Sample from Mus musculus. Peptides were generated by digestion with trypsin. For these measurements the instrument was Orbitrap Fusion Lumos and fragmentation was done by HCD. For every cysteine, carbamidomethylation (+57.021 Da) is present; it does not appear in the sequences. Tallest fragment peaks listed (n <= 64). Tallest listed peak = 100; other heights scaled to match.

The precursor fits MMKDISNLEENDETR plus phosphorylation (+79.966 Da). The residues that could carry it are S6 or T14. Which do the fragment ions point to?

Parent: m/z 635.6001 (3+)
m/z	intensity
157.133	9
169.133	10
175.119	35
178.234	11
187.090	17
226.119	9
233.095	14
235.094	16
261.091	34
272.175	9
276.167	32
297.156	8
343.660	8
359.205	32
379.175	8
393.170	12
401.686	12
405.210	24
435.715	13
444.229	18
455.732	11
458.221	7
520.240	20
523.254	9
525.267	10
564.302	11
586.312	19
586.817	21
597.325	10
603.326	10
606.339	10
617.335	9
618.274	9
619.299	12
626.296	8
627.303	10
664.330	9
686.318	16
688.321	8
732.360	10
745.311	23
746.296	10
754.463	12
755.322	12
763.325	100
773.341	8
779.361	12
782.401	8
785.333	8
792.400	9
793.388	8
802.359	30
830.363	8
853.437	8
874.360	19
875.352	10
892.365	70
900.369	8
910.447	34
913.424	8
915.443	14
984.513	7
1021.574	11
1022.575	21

Agreement with y2 at 276.167, y6 at 763.325 and y7 at 892.365 is found for S6 but not for T14. The peptide is MMKDIS(+79.97)NLEENDETR, with the modification on S6.

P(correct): 99%
Ions assigned: y1 (175.119); b3-H2O++ (187.090); a2 (235.094); y2 (276.167); b7-H3PO4++ (401.686); y3 (405.210); b8-H3PO4++ (458.221); y4 (520.240); b5 (619.299); b6-H3PO4 (688.321); y6-H2O (745.311); y6-NH3 (746.296); y6 (763.325); b7-H3PO4 (802.359); y7-H2O (874.360); y7-NH3 (875.352); y7 (892.365); b8-H3PO4 (915.443)